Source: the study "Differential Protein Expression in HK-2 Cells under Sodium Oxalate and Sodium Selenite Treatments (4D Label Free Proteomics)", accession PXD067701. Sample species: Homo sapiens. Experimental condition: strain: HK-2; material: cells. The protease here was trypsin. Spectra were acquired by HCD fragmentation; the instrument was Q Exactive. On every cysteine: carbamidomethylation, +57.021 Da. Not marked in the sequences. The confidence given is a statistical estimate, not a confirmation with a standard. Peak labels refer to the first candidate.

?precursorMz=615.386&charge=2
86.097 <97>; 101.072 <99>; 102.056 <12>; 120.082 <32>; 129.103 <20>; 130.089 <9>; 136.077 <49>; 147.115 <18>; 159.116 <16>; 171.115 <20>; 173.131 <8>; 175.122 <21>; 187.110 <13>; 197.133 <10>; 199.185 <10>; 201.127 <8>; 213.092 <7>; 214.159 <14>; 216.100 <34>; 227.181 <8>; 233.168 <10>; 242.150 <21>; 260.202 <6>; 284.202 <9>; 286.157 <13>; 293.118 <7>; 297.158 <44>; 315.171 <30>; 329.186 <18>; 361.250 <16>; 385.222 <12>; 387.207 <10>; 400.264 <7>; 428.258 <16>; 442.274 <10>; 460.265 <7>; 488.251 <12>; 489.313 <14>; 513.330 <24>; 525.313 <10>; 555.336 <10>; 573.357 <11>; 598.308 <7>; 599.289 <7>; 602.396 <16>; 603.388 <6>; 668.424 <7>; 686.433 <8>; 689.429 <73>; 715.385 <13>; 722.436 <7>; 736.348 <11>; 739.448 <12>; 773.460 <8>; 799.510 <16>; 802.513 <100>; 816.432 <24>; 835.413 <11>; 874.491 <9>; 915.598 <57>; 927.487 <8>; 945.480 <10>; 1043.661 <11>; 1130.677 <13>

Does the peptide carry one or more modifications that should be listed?
No.

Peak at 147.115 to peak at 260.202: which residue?
Here the gap is 113.087, a match for leucine or isoleucine (L/I) with its residue mass of 113.084.

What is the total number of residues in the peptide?
11 residues long.

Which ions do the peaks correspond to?
86.097 is immonium L/I, 101.072 is immonium Q, 129.103 is y1-18, 130.089 is y1-17, 147.115 is y1, 159.116 is a2, 173.131 is internal IS-28, 187.110 is b2, 199.185 is internal II-28, 201.127 is internal IS, 216.100 is internal SQ, 227.181 is internal II, 260.202 is y2, 297.158 is b3-18, 315.171 is b3, 329.186 is internal SQI, 361.250 is y3, 400.264 is a4, 428.258 is b4, 442.274 is internal SQII, 489.313 is y4, 513.330 is y9-18(2+), 602.396 is y5, 689.429 is y6, 802.513 is y7, 915.598 is y8, 1043.661 is y9

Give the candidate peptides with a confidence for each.
1. VSQIISLQTLK, 99%

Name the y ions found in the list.
y1, y2, y3, y4, y5, y6, y7, y8 and y9.